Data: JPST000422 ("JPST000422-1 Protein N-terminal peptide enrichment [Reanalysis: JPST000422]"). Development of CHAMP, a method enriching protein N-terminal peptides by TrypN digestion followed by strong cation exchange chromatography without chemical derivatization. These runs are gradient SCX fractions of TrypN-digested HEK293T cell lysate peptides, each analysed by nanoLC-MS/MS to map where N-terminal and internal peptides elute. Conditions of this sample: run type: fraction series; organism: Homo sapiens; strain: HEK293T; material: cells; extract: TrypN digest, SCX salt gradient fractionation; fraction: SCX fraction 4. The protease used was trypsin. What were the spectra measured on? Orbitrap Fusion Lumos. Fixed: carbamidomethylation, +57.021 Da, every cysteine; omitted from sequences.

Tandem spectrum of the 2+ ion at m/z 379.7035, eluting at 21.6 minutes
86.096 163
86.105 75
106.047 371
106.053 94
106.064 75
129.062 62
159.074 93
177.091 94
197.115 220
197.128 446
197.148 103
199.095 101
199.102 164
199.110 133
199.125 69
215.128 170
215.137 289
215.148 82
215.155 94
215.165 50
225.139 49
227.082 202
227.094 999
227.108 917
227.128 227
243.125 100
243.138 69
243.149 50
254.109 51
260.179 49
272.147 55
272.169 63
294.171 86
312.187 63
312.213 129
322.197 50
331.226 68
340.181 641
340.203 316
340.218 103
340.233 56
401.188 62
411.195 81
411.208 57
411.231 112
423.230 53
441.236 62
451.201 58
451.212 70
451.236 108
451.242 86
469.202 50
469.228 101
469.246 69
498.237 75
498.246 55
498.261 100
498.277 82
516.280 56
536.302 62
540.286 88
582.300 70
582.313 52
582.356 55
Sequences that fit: {"EIPEIAS": "firm"}
Mods: none
Cleavages seen: 5 of 6
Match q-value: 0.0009
Residues whose order the peaks leave open: E1-I2
Labelled peaks:
y1: 106.053
y2: 177.091
y5: 516.280
b2: 243.138
b3: 340.181
b4: 469.228
b5: 582.313
y2-18: 159.074
y3-18: 272.169
y4-18: 401.188
y5-18: 498.261
b4-18: 451.212
a2: 215.137
a3: 312.187
a4: 441.236
internal-PEIA: 411.231
imm(L/I): 86.096